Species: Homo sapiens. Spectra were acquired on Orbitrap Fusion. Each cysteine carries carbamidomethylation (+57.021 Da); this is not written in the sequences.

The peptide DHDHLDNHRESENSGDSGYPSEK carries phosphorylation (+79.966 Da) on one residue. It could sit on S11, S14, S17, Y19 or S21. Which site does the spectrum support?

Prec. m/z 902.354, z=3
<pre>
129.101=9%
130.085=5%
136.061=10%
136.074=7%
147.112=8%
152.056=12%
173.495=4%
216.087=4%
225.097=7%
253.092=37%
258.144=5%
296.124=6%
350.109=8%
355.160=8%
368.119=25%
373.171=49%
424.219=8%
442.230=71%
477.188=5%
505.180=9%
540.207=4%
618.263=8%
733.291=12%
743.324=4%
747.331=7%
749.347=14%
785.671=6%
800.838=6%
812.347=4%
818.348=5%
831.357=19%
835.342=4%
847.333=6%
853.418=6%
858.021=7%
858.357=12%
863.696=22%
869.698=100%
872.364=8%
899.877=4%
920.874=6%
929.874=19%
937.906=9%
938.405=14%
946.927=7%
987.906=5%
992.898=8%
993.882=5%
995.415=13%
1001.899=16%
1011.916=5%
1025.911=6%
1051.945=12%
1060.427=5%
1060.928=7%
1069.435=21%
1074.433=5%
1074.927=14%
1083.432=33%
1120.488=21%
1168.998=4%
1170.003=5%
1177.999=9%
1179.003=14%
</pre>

Modified at S21: DHDHLDNHRESENSGDSGYPS[+79.9663]EK. Agreement with y4 at 540.207 and b19^2 at 1083.432 is found for S21 but not for Y19. Modification at S21 explains y4 at 540.207, b18^2 at 1001.899 and b19^2 at 1083.432; modification at S17 does not. ion(s): b15^2 at 872.364, b18^2 at 1001.899 and b19^2 at 1083.432 | fits: S21 | does not fit: S14.

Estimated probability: 0.99
Fragment matches: {"129.101": "y1-H2O", "130.085": "y1-NH3", "136.074": "imm. Y", "147.112": "y1", "225.097": "a2", "253.092": "b2", "258.144": "y2-H2O", "350.109": "b3-H2O", "368.119": "b3", "442.230": "y4-H3PO4", "477.188": "a4", "505.180": "b4", "540.207": "y4", "618.263": "b5", "733.291": "b6", "749.347": "y7-H3PO4", "812.347": "y15-H3PO4^2", "835.342": "b14-NH3^2", "847.333": "b7", "869.698": "precursor-H3PO4^3", "872.364": "b15^2", "920.874": "b16-H2O^2", "929.874": "b16^2", "937.906": "y17-H3PO4^2", "938.405": "y17-H3PO4^2 isotope", "992.898": "b18-H2O^2", "995.415": "y18-H3PO4^2", "1001.899": "b18^2", "1051.945": "y19-H3PO4^2", "1074.433": "b19-H2O^2", "1074.927": "b19-NH3^2", "1083.432": "b19^2", "1120.488": "y20-H3PO4^2", "1177.999": "y21-H3PO4^2"}